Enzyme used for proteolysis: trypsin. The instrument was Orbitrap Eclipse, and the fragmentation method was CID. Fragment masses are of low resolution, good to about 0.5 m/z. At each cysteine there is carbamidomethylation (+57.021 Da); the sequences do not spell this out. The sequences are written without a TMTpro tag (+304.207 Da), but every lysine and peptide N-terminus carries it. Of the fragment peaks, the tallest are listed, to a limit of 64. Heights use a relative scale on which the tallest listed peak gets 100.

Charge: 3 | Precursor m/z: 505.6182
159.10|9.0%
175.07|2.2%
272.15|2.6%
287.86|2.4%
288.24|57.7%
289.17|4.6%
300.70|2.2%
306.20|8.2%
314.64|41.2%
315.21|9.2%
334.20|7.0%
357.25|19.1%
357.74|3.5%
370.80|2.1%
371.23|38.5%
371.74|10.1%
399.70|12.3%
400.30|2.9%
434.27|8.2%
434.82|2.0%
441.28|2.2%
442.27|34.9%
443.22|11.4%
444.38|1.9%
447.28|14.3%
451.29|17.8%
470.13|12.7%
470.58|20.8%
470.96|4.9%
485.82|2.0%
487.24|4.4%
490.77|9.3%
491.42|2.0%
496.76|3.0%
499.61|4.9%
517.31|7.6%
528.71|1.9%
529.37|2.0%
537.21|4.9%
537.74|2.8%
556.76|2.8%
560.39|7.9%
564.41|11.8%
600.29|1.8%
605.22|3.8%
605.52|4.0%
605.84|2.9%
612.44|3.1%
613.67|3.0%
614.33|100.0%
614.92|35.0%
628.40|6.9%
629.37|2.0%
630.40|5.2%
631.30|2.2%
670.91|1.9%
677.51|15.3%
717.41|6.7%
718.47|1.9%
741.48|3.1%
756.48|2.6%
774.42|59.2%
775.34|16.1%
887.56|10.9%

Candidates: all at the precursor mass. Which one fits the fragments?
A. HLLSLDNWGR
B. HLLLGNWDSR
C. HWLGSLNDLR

Pick C, HWLGSLNDLR. Matched b and y ions stand at 5 for A, 5 for B and 20 for C.

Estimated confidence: very strong
Annotation: 175.07 (y1), 288.24 (y2), 517.31 (y4), 630.40 (y5), 717.41 (y6), 774.42 (y7), 887.56 (y8), 537.21 (y9++), 442.27 (b1), 628.40 (b2), 314.64 (b2++), 741.48 (b3), 371.23 (b3++), 399.70 (b4++), 556.76 (b7++), 614.33 (b8++), 434.27 (b5-H2O++), 490.77 (b6-H2O++), 159.10 (immonium W), 629.37 (b2 isotope), 631.30 (y5 isotope), 718.47 (y6 isotope), 775.34 (y7 isotope)